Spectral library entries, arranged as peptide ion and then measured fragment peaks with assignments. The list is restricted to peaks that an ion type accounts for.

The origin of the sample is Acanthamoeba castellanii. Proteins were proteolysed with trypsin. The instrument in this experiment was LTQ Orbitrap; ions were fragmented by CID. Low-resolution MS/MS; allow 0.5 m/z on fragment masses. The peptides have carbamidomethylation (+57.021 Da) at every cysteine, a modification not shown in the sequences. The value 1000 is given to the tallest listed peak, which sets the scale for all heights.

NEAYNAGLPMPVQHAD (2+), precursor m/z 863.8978
646.5,221 b(6)-NH3
663.4,91 b(6)
666.4,616 y(6)
667.3,233 y(6)+i
703.4,90 b(7)-NH3
742.7,146 y(14)^2
779.6,77 y(7)-H2O
797.5,163 y(7)
798.5,83 y(7)+i
833.5,429 b(8)
834.4,150 b(8)+i
855.1,86 precursor-H2O^2
894.5,1000 y(8)
895.5,598 y(8)+i
1007.7,80 y(9)
1044.6,222 b(10)-NH3
1061.6,96 b(10)
1135.7,174 y(11)
1136.7,87 y(11)+i
1249.7,211 y(12)
1395.8,112 y(13)-NH3
1483.8,79 y(14)
Probability correct: 0.99

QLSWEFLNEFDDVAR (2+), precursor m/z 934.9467
460.4,109 y(4)
575.4,67 y(5)
627.4,158 b(5)-NH3
628.3,70 b(5)-NH3+i
722.5,359 y(6)
723.5,84 y(6)+i
774.7,88 b(6)-NH3
791.4,74 b(6)
851.5,189 y(7)
887.6,70 b(7)-NH3
926.3,1000 precursor-H2O^2
965.5,499 y(8)
966.4,163 y(8)+i
1001.7,76 b(8)-NH3
1078.8,416 y(9)
1079.6,110 y(9)+i
1130.7,103 b(9)-NH3
1131.7,87 b(9)-NH3+i
1147.7,81 b(9)
1225.8,499 y(10)
1226.7,313 y(10)+i
1354.9,219 y(11)
1355.9,233 y(11)+i
1524.9,90 b(12)
1540.9,73 y(12)
1542.0,79 y(12)+i
1627.9,146 y(13)
1629.0,75 y(13)+i
Probability correct: 0.99